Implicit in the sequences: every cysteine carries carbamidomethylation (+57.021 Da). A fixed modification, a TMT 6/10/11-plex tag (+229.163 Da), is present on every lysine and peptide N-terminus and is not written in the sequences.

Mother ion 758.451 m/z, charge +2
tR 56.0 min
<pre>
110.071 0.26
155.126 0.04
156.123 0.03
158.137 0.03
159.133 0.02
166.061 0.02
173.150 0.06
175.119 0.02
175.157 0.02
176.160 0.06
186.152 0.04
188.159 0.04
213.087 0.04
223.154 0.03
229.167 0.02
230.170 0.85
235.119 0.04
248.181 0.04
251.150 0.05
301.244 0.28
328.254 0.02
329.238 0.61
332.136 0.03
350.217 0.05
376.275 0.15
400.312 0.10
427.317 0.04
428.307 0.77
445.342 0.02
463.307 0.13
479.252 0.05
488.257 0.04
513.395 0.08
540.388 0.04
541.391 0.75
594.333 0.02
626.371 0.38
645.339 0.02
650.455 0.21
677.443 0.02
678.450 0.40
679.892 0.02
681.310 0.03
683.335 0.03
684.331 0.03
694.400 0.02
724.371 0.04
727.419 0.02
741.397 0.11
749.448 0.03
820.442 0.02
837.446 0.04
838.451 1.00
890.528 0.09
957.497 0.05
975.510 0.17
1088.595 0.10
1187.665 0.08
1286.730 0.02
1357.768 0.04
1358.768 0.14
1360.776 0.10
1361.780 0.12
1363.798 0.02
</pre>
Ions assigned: {"imm(H)": 110.071, "internal PD": 213.087, "internal LH-CO": 223.154, "tag ion": 230.170, "internal HP": 235.119, "internal LH": 251.150, "a1": 301.244, "b1": 329.238, "internal VLH": 350.217, "y1": 376.275, "a2": 400.312, "b2": 428.307, "y2": 463.307, "y6-H2O²⁺": 479.252, "y6²⁺": 488.257, "a3": 513.395, "b3": 541.391, "y8²⁺": 594.333, "y3": 626.371, "a4": 650.455, "b4": 678.450, "y4-NH3": 724.371, "y4": 741.397, "prec-H2O²⁺": 749.448, "y5-H2O": 820.442, "y5": 838.451, "b6": 890.528, "y6-H2O": 957.497, "y6": 975.510, "y7": 1088.595, "y8": 1187.665}
Proposed sequence: VVLHPDYSK (prob. 99%)
Chemical formula: C65[13C]8H116N14[15N]2O18; Theoretical neutral mass: 1514.8863 Da; Explained intensity: 85%; Neutral mass: 1514.887 Da; Order not fixed by the main ion series: none

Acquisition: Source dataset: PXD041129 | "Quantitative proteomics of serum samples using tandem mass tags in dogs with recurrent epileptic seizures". The origin of the sample is Canis lupus. Sample conditions: material: serum. Proteins were subjected to digestion with trypsin. Recorded on Q Exactive.